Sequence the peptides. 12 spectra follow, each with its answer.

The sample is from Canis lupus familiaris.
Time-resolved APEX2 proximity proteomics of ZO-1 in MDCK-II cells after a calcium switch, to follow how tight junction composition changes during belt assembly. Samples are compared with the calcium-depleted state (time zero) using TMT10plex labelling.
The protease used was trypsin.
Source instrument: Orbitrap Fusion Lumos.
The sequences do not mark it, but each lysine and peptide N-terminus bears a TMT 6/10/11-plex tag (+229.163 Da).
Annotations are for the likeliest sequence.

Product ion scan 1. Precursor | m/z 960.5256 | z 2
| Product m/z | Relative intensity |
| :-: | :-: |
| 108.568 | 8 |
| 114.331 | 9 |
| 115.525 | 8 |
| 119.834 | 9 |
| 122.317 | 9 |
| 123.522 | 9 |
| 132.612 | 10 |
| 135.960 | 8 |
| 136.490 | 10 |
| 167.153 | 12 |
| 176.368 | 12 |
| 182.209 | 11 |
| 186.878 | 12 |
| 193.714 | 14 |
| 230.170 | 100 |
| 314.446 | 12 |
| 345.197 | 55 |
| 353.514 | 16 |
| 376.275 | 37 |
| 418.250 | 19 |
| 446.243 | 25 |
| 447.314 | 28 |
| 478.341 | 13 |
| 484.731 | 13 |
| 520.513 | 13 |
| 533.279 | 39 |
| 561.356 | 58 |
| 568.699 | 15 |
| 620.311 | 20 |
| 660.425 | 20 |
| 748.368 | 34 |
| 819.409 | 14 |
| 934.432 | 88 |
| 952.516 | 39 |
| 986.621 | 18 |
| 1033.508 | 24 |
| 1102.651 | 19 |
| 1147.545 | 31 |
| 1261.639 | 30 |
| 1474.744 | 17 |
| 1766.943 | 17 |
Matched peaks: 376.275: y(1), 447.314: y(2), 561.356: y(3), 660.425: y(4), 986.621: y(7), 345.197: b(1), 446.243: b(2), 533.279: b(3), 620.311: b(4), 748.368: b(5), 819.409: b(6), 934.432: b(7), 1033.508: b(8), 1147.545: b(9), 418.250: a(2), 230.170: intact tag
Sequence: DTSSQADVNLVNAK, 99%
Theoretical neutral mass: 1919.0366 Da
Protein: D-3-phosphoglycerate dehydrogenase (LOC119863976, A0A8C0MVZ8)
Residues: 381-394

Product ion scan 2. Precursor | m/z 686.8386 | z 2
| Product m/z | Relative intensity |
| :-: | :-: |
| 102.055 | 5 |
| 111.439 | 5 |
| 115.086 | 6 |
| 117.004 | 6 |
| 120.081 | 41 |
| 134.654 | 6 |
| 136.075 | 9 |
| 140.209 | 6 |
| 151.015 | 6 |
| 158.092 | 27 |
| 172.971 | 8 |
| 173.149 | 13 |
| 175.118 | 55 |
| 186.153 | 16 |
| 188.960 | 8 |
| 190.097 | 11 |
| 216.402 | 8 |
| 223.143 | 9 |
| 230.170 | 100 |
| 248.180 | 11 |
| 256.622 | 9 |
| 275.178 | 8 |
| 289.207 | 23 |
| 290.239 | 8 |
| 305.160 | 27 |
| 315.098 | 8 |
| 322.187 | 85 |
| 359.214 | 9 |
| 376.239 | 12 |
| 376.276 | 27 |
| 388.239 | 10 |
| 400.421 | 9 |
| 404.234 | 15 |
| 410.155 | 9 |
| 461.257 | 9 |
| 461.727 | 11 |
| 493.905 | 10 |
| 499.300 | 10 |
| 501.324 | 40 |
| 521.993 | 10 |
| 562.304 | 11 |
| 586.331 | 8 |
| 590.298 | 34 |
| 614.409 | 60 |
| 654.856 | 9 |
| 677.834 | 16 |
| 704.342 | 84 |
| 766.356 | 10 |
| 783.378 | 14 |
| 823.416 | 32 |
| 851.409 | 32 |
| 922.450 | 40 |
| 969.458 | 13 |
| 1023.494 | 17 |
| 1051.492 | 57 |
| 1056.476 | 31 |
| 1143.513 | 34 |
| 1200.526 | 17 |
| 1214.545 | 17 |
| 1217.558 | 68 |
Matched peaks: 175.118: y(1), 322.187: y(2), 783.378: y(6), 1056.476: y(9), 404.234: b(2), 461.257: b(3), 590.298: b(4), 704.342: b(5), 851.409: b(6), 922.450: b(7), 1051.492: b(8), 158.092: y(1)-NH3, 305.160: y(2)-NH3, 766.356: y(6)-NH3, 289.207: a(1), 376.239: a(2), 562.304: a(4), 823.416: a(6), 1023.494: a(8), 677.834: prec-H2O++, 102.055: immonium E, 120.081: immonium F, 230.170: intact tag
Sequence: SSGENFAEFR, 99%
Theoretical neutral mass: 1371.6622 Da
Protein: Synergin gamma (SYNRG, A0A8C0Q871)
Residues: 626-635

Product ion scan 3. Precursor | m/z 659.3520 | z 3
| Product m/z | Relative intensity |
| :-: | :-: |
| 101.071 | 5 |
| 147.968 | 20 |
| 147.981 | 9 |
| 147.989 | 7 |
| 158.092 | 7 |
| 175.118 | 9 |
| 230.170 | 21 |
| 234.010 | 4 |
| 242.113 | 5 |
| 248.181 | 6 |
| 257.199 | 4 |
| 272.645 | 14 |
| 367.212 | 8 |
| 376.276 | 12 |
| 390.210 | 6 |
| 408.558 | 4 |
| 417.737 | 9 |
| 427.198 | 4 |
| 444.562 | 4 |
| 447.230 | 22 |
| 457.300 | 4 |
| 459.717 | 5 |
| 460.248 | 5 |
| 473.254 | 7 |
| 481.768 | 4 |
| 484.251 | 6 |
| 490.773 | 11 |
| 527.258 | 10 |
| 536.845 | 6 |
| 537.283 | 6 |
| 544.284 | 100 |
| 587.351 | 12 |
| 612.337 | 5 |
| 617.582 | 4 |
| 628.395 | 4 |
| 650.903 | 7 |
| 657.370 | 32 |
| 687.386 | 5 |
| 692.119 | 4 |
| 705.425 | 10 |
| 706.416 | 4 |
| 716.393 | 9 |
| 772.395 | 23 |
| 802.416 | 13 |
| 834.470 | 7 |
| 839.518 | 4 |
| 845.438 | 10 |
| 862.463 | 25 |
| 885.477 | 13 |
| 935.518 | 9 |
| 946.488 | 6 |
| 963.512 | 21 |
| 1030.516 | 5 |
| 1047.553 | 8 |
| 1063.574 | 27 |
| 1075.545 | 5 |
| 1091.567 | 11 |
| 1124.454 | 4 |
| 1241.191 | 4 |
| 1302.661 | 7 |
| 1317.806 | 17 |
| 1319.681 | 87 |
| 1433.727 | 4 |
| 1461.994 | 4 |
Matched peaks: 175.118: y(1), 390.210: y(4), 447.230: y(5), 544.284: y(6), 272.645: y(6)++, 657.370: y(7), 772.395: y(8), 885.477: y(9), 367.212: b(4)++, 862.463: b(5), 963.512: b(6), 1091.567: b(7), 1319.681: b(9), 158.092: y(1)-NH3, 527.258: y(6)-NH3, 587.351: b(3)-NH3, 716.393: b(4)-NH3, 845.438: b(5)-NH3, 946.488: b(6)-NH3, 473.254: b(6)-H2O++, 537.283: b(7)-H2O++, 1302.661: b(9)-NH3, 834.470: a(5), 935.518: a(6), 1063.574: a(7), 242.113: int PGS, 101.071: immonium Q, 230.170: intact tag
Sequence: RAFEETQIDIPGSAGR, 99%
Theoretical neutral mass: 1975.0326 Da
Protein: Plectin (PLEC, A0A8I3N0L9)
Residues: 3644-3659

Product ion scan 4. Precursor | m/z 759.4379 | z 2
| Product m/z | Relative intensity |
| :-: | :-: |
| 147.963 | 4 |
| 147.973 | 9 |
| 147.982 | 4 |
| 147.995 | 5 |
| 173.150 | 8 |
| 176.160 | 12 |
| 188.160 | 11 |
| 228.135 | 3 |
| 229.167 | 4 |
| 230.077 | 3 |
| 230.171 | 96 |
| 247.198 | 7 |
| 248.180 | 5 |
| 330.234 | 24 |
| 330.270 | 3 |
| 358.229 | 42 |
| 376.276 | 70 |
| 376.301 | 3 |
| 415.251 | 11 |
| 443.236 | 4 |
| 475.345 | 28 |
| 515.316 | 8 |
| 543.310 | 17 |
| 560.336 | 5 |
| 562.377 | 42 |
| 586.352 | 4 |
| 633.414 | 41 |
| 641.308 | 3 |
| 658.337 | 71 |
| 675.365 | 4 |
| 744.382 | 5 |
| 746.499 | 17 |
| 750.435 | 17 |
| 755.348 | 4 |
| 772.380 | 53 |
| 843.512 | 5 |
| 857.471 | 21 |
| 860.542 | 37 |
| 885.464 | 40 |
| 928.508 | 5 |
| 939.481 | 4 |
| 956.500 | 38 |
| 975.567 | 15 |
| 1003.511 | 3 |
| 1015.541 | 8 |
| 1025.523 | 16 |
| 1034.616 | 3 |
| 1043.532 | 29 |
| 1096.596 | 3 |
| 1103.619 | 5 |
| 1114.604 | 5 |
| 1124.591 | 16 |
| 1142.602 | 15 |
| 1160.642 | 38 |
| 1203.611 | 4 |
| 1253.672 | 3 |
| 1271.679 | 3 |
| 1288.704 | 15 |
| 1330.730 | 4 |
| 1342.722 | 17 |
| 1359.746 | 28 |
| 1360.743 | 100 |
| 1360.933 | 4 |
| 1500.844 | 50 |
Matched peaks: 376.276: y(1), 475.345: y(2), 562.377: y(3), 633.414: y(4), 746.499: y(5), 860.542: y(6), 975.567: y(7), 1103.619: y(8), 1160.642: y(9), 358.229: b(1), 415.251: b(2), 543.310: b(3), 658.337: b(4), 772.380: b(5), 885.464: b(6), 956.500: b(7), 1043.532: b(8), 1142.602: b(9), 843.512: y(6)-NH3, 641.308: b(4)-NH3, 755.348: b(5)-NH3, 939.481: b(7)-NH3, 1025.523: b(8)-H2O, 1124.591: b(9)-H2O, 330.234: a(1), 515.316: a(3), 744.382: a(5), 857.471: a(6), 928.508: a(7), 1015.541: a(8), 1114.604: a(9), 750.435: prec-H2O++, 228.135: int NL, 230.077: int DN, 230.171: intact tag
Sequence: QGQDNLASVK, 99%
Theoretical neutral mass: 1516.8615 Da
Protein: Endoplasmic reticulum resident protein 29 (ERP29, A0A8C0P2T5)
Residues: 183-192

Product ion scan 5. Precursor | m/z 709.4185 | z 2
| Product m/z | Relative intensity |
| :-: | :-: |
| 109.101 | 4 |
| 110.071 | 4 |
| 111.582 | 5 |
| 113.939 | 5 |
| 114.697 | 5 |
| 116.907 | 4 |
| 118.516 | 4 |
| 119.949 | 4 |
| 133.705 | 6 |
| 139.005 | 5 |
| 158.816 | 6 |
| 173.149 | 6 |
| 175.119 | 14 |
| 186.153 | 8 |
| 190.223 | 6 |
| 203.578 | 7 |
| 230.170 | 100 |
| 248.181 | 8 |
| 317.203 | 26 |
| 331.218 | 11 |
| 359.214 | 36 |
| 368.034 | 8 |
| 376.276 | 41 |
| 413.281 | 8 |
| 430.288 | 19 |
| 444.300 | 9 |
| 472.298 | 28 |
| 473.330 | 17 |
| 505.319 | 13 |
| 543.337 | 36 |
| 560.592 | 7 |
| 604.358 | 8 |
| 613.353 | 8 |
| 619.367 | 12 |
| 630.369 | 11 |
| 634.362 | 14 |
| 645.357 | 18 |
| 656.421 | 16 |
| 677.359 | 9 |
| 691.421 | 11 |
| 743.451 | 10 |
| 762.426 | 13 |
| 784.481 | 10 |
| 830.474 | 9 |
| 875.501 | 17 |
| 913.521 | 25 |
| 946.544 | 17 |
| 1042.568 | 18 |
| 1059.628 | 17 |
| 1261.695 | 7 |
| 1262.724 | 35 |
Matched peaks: 376.276: y(1), 505.319: y(2), 634.362: y(3), 762.426: y(4), 875.501: y(5), 946.544: y(6), 1059.628: y(7), 359.214: b(1), 472.298: b(2), 543.337: b(3), 656.421: b(4), 784.481: b(5), 913.521: b(6), 1042.568: b(7), 331.218: a(1), 444.300: a(2), 230.170: intact tag
Sequence: ELALQEEK, 99%
Theoretical neutral mass: 1416.8230 Da

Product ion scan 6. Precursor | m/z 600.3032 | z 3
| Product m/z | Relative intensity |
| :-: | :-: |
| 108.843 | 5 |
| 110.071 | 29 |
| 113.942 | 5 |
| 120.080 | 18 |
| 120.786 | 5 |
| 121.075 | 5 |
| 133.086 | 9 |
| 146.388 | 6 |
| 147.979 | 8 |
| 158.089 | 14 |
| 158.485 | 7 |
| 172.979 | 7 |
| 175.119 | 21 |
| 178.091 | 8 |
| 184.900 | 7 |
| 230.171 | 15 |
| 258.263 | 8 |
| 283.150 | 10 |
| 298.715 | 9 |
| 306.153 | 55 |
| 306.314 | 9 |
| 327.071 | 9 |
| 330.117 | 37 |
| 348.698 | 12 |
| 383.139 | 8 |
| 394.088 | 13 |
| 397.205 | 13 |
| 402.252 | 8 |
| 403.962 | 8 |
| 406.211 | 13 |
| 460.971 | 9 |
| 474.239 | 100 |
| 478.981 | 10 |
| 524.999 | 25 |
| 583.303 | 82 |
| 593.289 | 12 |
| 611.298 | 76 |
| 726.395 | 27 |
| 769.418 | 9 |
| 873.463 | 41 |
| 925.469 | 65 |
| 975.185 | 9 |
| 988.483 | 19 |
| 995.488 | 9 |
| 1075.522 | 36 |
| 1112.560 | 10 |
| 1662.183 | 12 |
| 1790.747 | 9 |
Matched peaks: 175.119: y(1), 726.395: y(6), 873.463: y(7), 988.483: y(8), 1075.522: y(9), 474.239: b(2), 611.298: b(3), 306.153: b(3)++, 406.211: b(5)++, 593.289: b(3)-H2O, 397.205: b(5)-H2O++, 583.303: a(3), 110.071: immonium H, 120.080: immonium F, 230.171: intact tag
Sequence: EDHLSDFGSFFLR, 99%
Theoretical neutral mass: 1797.8889 Da
Protein: Leucine-rich PPR motif-containing protein, mitochondrial (LRPPRC, A0A8C0NJH3)
Residues: 366-378

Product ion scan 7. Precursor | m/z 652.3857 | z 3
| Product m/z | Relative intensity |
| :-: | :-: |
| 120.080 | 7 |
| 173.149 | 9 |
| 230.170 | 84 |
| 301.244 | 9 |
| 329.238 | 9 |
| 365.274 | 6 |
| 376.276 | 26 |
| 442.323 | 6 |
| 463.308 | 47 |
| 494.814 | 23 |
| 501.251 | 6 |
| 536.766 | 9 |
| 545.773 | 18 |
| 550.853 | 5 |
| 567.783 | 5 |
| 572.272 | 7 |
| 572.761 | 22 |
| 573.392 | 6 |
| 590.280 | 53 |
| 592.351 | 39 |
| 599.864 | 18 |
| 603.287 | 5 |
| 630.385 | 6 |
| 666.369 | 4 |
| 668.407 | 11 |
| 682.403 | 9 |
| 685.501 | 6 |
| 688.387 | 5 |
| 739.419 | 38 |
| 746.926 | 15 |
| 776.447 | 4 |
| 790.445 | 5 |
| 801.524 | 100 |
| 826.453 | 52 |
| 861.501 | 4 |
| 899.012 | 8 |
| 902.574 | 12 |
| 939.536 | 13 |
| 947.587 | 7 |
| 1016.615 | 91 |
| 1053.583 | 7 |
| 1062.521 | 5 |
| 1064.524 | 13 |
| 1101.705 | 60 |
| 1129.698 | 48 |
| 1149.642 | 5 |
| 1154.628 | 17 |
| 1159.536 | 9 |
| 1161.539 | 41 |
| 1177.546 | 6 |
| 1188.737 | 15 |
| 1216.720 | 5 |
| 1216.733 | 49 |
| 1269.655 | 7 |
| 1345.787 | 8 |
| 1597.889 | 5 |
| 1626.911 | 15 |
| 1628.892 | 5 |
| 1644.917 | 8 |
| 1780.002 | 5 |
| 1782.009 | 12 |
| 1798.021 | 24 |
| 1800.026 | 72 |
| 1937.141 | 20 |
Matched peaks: 376.276: y(1), 463.308: y(2), 592.351: y(3), 739.419: y(4), 826.453: y(5), 939.536: y(6), 1053.583: y(7), 1154.628: y(8), 1269.655: y(9), 1626.911: y(10), 329.238: b(1), 801.524: b(3), 902.574: b(4), 1016.615: b(5), 1129.698: b(6), 1216.733: b(7), 682.403: b(8)++, 746.926: b(9)++, 790.445: b(10)++, 599.864: b(7)-H2O++, 1345.787: b(8)-H2O, 301.244: a(1), 1101.705: a(6), 1188.737: a(7), 688.387: int KDTN, 120.080: immonium F, 230.170: intact tag
Sequence: VKDTNLSFESK, 99%
Theoretical neutral mass: 1954.1344 Da
Protein: Serine/threonine-protein kinase MRCK beta (CDC42BPB, A0A8C0S663)
Residues: 941-951

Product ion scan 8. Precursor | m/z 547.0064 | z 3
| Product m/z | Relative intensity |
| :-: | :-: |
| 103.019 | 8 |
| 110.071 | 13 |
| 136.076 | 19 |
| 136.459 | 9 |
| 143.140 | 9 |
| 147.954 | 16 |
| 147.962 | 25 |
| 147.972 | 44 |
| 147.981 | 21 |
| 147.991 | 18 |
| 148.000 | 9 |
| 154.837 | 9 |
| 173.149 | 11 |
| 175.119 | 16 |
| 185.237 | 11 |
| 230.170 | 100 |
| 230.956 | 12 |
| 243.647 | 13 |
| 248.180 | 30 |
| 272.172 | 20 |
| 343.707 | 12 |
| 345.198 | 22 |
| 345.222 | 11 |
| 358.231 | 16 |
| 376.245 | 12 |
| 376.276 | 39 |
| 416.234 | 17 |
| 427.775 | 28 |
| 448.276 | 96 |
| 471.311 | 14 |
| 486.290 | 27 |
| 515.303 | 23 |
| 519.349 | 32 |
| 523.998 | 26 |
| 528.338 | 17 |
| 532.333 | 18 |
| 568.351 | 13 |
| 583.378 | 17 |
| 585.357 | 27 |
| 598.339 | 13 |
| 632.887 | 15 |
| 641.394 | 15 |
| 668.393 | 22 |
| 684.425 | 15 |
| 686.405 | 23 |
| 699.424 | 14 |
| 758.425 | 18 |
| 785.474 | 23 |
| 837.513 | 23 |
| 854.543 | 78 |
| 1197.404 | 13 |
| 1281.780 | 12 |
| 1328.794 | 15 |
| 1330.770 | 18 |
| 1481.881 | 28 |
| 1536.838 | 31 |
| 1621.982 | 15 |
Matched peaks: 175.119: y(1), 272.172: y(2), 854.543: y(5), 427.775: y(5)++, 1281.780: y(9), 641.394: y(9)++, 358.231: b(1), 486.290: b(2), 585.357: b(3), 686.405: b(4), 785.474: b(5), 684.425: b(8)++, 837.513: y(5)-NH3, 632.887: y(9)-NH3++, 668.393: b(4)-H2O, 583.378: int PQK, 230.170: intact tag
Sequence: QQVTVPQKPR, 99%
Theoretical neutral mass: 1637.9983 Da
Protein: Polymerase delta-interacting protein 3 (POLDIP3, A0A8C0RSY8)
Residues: 103-112

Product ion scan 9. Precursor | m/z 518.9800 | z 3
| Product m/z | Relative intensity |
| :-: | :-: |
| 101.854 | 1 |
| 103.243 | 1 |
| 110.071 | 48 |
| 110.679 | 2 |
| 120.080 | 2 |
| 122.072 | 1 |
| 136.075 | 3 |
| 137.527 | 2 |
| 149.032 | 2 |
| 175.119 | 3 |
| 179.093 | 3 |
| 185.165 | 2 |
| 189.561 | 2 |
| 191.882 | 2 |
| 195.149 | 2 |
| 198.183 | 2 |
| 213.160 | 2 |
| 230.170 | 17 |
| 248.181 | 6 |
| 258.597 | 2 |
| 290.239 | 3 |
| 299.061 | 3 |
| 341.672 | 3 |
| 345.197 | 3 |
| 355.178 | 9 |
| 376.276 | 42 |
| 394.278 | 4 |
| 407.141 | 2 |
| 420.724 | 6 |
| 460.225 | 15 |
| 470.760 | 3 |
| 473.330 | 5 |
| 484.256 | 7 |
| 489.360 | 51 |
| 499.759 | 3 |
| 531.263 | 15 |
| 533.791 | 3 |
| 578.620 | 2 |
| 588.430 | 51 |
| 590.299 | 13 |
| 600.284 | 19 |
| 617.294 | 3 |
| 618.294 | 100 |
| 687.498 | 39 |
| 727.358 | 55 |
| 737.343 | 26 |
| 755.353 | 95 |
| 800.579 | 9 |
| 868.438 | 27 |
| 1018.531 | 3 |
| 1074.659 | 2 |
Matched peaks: 376.276: y(1), 489.360: y(2), 588.430: y(3), 687.498: y(4), 800.579: y(5), 345.197: b(1), 460.225: b(2), 531.263: b(3), 618.294: b(4), 755.353: b(5), 868.438: b(6), 484.256: b(7)++, 533.791: b(8)++, 600.284: b(4)-H2O, 737.343: b(5)-H2O, 590.299: a(4), 727.358: a(5), 185.165: int LV-CO, 213.160: int LV, 110.071: immonium H, 230.170: intact tag
Sequence: DDASHLVVLK, 99%
Theoretical neutral mass: 1553.9183 Da
Protein: CCM2 scaffold protein (CCM2, A0A8C0TG07)
Residues: 163-172

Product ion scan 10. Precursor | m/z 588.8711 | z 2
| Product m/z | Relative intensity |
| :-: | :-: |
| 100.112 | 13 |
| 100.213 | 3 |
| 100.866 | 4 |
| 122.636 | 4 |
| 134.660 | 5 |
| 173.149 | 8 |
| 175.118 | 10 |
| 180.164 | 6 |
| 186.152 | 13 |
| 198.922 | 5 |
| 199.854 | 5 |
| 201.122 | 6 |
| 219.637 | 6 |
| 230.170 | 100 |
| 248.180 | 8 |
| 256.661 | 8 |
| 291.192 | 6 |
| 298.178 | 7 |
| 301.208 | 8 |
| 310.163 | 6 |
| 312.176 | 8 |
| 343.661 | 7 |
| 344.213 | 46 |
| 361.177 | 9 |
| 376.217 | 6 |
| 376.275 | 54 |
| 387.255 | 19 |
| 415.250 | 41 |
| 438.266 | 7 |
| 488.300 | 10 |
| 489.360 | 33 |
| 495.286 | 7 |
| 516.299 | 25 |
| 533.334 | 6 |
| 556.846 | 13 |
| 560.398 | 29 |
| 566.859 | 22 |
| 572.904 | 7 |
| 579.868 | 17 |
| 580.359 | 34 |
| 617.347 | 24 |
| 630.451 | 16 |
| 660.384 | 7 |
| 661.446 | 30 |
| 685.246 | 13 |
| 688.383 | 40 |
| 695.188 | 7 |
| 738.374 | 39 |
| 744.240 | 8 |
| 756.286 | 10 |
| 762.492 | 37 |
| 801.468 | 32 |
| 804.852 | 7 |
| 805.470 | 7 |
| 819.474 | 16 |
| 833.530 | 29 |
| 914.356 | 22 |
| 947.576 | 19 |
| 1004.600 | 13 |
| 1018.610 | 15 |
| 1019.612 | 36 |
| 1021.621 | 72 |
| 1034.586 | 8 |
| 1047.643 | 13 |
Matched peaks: 376.275: y(1), 489.360: y(2), 560.398: y(3), 661.446: y(4), 762.492: y(5), 833.530: y(6), 344.213: b(1), 415.250: b(2), 516.299: b(3), 617.347: b(4), 688.383: b(5), 801.468: b(6), 387.255: a(2), 488.300: a(3), 660.384: a(5), 579.868: prec-H2O++, 580.359: prec-NH3++, 230.170: intact tag
Sequence: NATTALK, 99%
Theoretical neutral mass: 1175.7280 Da

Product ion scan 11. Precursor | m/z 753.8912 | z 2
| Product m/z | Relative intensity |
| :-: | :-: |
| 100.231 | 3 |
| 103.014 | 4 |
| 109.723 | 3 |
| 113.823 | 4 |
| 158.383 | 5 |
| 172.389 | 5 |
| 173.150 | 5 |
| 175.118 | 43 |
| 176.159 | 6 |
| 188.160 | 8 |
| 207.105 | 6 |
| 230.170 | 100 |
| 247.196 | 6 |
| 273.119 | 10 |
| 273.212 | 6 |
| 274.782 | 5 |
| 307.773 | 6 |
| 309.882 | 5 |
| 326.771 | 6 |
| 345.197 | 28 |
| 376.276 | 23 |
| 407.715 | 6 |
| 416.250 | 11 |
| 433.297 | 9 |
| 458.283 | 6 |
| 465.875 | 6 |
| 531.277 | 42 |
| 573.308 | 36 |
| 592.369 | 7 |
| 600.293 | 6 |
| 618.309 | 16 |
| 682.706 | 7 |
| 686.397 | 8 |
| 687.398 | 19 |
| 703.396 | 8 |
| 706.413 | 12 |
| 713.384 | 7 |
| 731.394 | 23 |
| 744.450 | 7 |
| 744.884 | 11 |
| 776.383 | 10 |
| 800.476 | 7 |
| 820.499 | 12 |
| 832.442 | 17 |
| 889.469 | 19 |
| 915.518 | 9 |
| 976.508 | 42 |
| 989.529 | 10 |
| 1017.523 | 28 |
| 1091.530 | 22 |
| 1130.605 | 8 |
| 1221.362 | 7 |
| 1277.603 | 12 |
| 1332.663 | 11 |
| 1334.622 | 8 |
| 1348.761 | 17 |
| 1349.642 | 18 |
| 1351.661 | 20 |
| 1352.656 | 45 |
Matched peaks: 175.118: y(1), 776.383: y(7), 976.508: y(9), 1091.530: y(10), 416.250: b(1), 531.277: b(2), 618.309: b(3), 731.394: b(4), 832.442: b(5), 889.469: b(6), 1017.523: b(7), 1130.605: b(8), 1332.663: b(10), 273.119: y(2)-NH3, 600.293: b(3)-H2O, 713.384: b(4)-H2O, 703.396: a(4), 989.529: a(7), 744.884: prec-H2O++, 230.170: intact tag
Sequence: WDSLTGQLSDR, 99%
Theoretical neutral mass: 1505.7677 Da
Protein: Dystonin (DST, A0A8C0N4J9)
Residues: 4902-4912

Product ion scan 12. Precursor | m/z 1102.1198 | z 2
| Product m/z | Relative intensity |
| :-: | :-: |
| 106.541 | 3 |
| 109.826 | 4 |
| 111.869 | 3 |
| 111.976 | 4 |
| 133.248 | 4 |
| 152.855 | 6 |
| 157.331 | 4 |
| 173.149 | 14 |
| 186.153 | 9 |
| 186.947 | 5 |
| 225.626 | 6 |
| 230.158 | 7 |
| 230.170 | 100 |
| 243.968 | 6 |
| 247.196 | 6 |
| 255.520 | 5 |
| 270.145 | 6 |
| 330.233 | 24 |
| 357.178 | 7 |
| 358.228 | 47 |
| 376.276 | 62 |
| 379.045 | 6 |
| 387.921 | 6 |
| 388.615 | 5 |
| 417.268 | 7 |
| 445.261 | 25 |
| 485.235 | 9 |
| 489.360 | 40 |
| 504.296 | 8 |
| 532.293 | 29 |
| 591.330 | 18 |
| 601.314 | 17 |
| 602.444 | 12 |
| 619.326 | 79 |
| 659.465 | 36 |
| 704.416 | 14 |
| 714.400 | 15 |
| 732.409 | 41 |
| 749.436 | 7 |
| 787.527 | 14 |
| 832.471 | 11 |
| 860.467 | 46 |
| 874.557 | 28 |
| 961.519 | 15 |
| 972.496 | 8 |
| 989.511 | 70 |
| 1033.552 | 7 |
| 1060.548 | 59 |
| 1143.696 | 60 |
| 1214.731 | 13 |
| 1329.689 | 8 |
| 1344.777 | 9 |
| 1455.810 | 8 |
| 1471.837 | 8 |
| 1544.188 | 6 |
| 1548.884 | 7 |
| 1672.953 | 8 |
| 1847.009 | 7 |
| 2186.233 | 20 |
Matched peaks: 376.276: y(1), 489.360: y(2), 602.444: y(3), 659.465: y(4), 787.527: y(5), 874.557: y(6), 1143.696: y(9), 1214.731: y(10), 1471.837: y(12), 358.228: b(1), 445.261: b(2), 532.293: b(3), 619.326: b(4), 732.409: b(5), 860.467: b(6), 989.511: b(7), 1060.548: b(8), 1329.689: b(11), 601.314: b(4)-H2O, 714.400: b(5)-H2O, 330.233: a(1), 417.268: a(2), 504.296: a(3), 591.330: a(4), 704.416: a(5), 832.471: a(6), 961.519: a(7), 270.145: int APT, 357.178: int PTAS, 485.235: int PTASQ, 230.170: intact tag
Sequence: QSSSIQEAPTASQGLLK, 99%
Theoretical neutral mass: 2202.2262 Da